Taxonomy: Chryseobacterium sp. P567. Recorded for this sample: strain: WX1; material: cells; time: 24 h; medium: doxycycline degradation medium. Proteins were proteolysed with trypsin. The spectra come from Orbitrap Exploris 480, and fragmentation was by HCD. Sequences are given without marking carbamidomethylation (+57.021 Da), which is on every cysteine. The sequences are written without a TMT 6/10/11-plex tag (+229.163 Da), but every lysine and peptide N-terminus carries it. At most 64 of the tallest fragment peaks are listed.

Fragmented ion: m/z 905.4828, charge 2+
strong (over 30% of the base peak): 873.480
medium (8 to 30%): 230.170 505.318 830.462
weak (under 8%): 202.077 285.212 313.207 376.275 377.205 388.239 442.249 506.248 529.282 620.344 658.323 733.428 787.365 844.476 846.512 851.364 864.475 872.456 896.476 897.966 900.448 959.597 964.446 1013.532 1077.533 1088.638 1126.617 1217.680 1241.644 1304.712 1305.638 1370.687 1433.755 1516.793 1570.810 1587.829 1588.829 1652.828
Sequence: M(+15.99)ESEEIIIDEK (99%)
PTMs: oxidation on M1; Calculated monoisotopic mass: 1808.9483 Da; Precursor mass error: +1.5 ppm; Backbone bonds with an ion: 10 of 10; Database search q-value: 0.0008; Protein match: S-adenosylmethionine:tRNA ribosyltransferase-isomerase (queA, A0A1Z3W2J3); Protein positions: 232-242; Stretches of unproven order: none
Ions assigned:
- cleaved tag, 230.17
- y1, 376.28
- b1, 377.21
- b2-CH4SO, 442.25
- y2, 505.32
- b2, 506.25
- b3-CH4SO, 529.28
- y3, 620.34
- b4-CH4SO, 658.32
- y4, 733.43
- b5-CH4SO, 787.37
- y5, 846.51
- b5, 851.36
- precursor-CH4SO 2+, 873.48
- precursor-H2O 2+, 896.48
- b6-CH4SO, 900.45
- y6, 959.60
- b6, 964.45
- b7-CH4SO, 1013.53
- b7, 1077.53
- y7, 1088.64
- b8-CH4SO, 1126.62
- y8, 1217.68
- b9-CH4SO, 1241.64
- y9, 1304.71
- b9, 1305.64
- b10-CH4SO, 1370.69
- y10, 1433.76